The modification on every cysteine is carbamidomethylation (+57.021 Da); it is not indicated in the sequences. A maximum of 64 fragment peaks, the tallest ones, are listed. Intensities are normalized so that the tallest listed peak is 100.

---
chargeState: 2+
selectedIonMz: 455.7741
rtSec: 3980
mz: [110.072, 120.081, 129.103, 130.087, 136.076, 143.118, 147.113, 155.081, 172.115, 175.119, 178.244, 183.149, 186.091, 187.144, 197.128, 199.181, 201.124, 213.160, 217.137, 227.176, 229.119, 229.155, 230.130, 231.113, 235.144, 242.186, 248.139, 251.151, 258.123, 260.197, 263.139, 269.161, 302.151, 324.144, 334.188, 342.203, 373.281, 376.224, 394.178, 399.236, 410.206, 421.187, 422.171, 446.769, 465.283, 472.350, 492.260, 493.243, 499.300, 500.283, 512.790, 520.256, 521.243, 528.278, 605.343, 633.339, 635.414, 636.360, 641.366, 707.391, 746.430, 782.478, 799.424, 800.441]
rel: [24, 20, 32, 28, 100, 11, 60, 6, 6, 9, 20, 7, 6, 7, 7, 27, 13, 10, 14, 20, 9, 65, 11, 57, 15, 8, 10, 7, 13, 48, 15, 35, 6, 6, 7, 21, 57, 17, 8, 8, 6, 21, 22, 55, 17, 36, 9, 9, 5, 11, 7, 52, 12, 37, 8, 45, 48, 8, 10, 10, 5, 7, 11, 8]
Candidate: QFYVLLK
Confidence: near certain
Calculated monoisotopic mass: 909.5324 Da
Explained intensity: 60%
Backbone bonds with an ion: 6 of 6
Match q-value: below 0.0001
Protein: DNA methylase N-4/N-6 (Moth_0639, Q2RKS2)
Ions assigned: y1 = 147.113 | y2 = 260.197 | y3 = 373.281 | y4 = 472.350 | y5 = 635.414 | y6 = 782.478 | y1-H2O = 129.103 | y1-NH3 = 130.087 | y2-H2O = 242.186 | b2-H2O = 258.123 | b3-H2O = 421.187 | b3-NH3 = 422.171 | b4-H2O = 520.256 | b4-NH3 = 521.243 | b5-H2O = 633.339 | b6-H2O = 746.430 | a2 = 248.139 | precursor-H2O²⁺ = 446.769 | int(LL-CO) = 199.181 | int(VL) = 213.160 | int(LL) = 227.176 | int(YV-CO) = 235.144 | int(YV) = 263.139 | int(YVL) = 376.224 | int(FYV) = 410.206 | imm F = 120.081 | imm Y = 136.076

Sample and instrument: The sample was taken from Moorella thermoacetica ATCC 39073. Sample conditions: strain: ATCC 39073. The peptides come from proteins digested with trypsin. MS instrument: Orbitrap Fusion Lumos | fragmentation: HCD.